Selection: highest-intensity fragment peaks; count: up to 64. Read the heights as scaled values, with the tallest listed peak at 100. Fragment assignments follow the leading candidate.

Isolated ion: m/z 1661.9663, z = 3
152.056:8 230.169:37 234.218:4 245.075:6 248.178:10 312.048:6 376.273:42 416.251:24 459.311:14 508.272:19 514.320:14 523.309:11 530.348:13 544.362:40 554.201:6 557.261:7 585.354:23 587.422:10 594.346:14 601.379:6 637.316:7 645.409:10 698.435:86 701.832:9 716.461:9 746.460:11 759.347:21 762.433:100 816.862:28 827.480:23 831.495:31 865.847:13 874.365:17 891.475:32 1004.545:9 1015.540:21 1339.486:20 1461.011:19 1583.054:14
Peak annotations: 376.273 -> y1, 523.309 -> y2, 594.346 -> y3, 762.433 -> y5, 891.475 -> y6, 1004.545 -> y7, 587.422 -> b1, 716.461 -> b2, 831.495 -> b3, 416.251 -> b3++, 557.261 -> b5++, 865.847 -> b10++, 459.311 -> y2-CH4SO, 530.348 -> y3-CH4SO, 601.379 -> y4-CH4SO, 698.435 -> y5-CH4SO, 827.480 -> y6-CH4SO, 1015.540 -> b5-H3PO4, 508.272 -> b5-H3PO4++, 637.316 -> b7-H3PO4++, 701.832 -> b8-H3PO4++, 759.347 -> b9-H3PO4++, 816.862 -> b10-H3PO4++, 874.365 -> b11-H3PO4++, 245.075 -> int(ED), 230.169 -> cleaved tag
Best candidate: [TMT6plex]-K[TMT6plex]EDS[Phospho]DEEEDDDS[Phospho]EEDEEDDEDEDEDEDEIEPAAM[Oxidation]K[TMT6plex] picked at isotope +1
Confidence: probable, 90%
Alternative assignments: none
PTMs: a TMT 6/10/11-plex tag on the N-terminus, a TMT 6/10/11-plex tag on K1, phosphorylation on S4, phosphorylation on S12, oxidation on M34 and a TMT 6/10/11-plex tag on K35; Theoretical neutral mass: 4981.8521 Da; Cleavages seen: 11 of 34; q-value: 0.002; Source protein: Nucleolin (NCL, P19338); Protein's organism: Homo sapiens; Measured neutral mass: 4982.877 Da (M+1 peak)

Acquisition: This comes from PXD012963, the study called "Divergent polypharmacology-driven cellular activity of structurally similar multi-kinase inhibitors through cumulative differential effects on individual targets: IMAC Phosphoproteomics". Species: Homo sapiens. The study compares two structurally related multi-kinase inhibitors, foretinib and cabozantinib, in lung cancer cells to explain their different anticancer activity. This dataset holds IMAC phosphoproteomics of H1155 cells treated with either drug or DMSO in duplicate, with all six samples combined in one TMT 6-plex pool and split into fractions. Conditions of this sample: strain: NCI-H1155; material: cells; health: lung cancer cell line; dose: 1 µM; time: 3 h; extract: IMAC phosphopeptide enrichment; tmt channels: DMSO vehicle, foretinib, cabozantinib (duplicates each). The peptides come from proteins digested with trypsin. The mass spectrometer was Q Exactive.